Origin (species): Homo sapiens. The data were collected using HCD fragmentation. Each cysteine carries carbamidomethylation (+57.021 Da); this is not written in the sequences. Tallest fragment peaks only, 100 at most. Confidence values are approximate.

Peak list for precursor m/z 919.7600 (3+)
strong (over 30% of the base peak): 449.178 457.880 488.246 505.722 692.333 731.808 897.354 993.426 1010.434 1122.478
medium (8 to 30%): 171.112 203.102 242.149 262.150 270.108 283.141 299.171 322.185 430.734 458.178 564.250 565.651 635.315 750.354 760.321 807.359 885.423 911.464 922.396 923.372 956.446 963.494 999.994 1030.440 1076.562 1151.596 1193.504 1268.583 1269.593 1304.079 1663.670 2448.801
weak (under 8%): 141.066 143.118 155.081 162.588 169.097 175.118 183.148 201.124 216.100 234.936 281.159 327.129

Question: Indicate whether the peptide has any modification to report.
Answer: None to report.

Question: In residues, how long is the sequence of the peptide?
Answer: The peptide is 28 residues long.

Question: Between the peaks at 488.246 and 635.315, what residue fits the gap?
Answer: The gap amounts to 147.069; the matching residue is phenylalanine (F) at residue mass 147.068.

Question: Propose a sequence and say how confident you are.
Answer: ALHIGLDSSSIGSGPGDAEADDGFPESR (confidence 0.99)

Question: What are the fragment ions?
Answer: y4 = 488.25; y9 = 993.43; y6 = 692.33; y14^2 = 731.81; y10 = 1122.48; y21-H2O^2 = 1010.43; y11 = 1193.50; b10-H2O = 963.49; y8 = 922.40; b12 = 1151.60; y7 = 807.36; y17 = 1663.67; b11-H2O = 1076.56; y15^2 = 760.32; b3 = 322.19; int(PGD) = 270.11; y5 = 635.32; y2 = 262.15; int(IG) = 171.11; int(GPGD) = 327.13; int(SI) = 201.12; y1 = 175.12; int(GP) = 155.08; int(IG-CO) = 143.12

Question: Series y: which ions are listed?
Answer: y1, y2, y4, y5, y6, y7, y8, y9, y10, y11, y14, y15 and y17.

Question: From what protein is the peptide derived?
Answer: Rho-associated protein kinase 2 (ROCK2, O75116), residues 1125 to 1152.